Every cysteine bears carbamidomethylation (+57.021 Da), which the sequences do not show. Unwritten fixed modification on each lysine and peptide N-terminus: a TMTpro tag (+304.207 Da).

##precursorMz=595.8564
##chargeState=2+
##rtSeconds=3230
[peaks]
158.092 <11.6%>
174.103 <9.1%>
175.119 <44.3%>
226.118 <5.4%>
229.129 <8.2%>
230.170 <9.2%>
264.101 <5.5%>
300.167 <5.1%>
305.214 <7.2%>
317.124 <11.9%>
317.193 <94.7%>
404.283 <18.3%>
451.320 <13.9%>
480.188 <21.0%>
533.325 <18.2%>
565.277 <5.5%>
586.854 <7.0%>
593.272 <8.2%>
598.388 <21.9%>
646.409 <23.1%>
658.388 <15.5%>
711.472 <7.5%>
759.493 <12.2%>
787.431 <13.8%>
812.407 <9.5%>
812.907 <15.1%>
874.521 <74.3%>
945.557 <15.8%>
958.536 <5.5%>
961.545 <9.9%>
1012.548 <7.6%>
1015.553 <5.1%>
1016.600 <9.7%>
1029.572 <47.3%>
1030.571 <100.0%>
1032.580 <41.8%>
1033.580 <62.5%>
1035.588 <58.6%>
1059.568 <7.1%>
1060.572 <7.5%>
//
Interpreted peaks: 175.119: y1+ +R; 317.193: y3+ +AA; 658.388: y6+ +LLD; 787.431: y7+ +E; 404.283: b1+ +V; 533.325: b2+ +E; 646.409: b3+ +L; 759.493: b4+ +L; 874.521: b5+ +D; 945.557: b6+ +A; 1016.600: b7+ +A; 158.092: y1-NH3+; 229.129: y2-NH3+; 300.167: y3-NH3+; 586.854: precursor-H2O++; 305.214: cleaved tag
Best match: VELLDAAR, probability 99%
Precursor mass error: -0.7 ppm | Intensity explained: 43% | Cleavages seen: 7 of 7 | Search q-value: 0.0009 | Species: Mus musculus | Observed mass: 1189.698 Da | Stretches of unproven order: none

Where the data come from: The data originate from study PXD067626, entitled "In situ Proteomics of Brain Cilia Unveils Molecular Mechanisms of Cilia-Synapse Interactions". The analysed material came from Mus musculus. Recorded for this sample: extract: streptavidin-enriched biotinylated proteins; fraction: fraction 4. Digestion of the proteins employed trypsin. For these spectra the fragmentation method was HCD.